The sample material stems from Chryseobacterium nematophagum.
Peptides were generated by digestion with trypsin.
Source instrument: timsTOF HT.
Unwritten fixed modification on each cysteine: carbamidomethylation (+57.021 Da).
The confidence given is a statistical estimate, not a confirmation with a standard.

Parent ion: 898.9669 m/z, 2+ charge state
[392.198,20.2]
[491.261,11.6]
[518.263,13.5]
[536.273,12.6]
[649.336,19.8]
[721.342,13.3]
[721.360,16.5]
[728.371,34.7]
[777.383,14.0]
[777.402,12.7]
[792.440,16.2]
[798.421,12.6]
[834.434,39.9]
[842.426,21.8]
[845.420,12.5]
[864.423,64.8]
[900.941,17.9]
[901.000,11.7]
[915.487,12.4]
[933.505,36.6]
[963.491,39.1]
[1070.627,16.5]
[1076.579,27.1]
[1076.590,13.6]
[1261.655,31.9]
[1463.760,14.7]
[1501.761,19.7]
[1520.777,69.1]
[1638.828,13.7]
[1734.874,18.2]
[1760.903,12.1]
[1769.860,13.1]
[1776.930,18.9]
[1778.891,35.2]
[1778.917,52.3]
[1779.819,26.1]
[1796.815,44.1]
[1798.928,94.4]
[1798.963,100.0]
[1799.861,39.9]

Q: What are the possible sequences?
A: IYGTTGQLVSQGTVMNK
Assignment confidence: 99%

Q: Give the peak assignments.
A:
392.198,y_3
491.261,y_4
518.263,b_5-H2O
536.273,b_5
649.336,y_6
721.360,b_7
777.383,y_7
834.434,b_8
842.426,y_16^2
864.423,y_8
915.487,b_9-H2O
933.505,b_9
963.491,y_9
1076.579,y_10
1261.655,y_12
1463.760,y_14
1520.777,y_15

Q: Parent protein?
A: T9SS C-terminal target domain-containing protein (D1632_17440, A0A3M7L7T5), residues 916 to 932.

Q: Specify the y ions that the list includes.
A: y3, y4, y6, y7, y8, y9, y10, y12, y14, y15 and y16.

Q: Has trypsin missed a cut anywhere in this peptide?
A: No missed cleavages.

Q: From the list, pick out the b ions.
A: b5, b7, b8 and b9.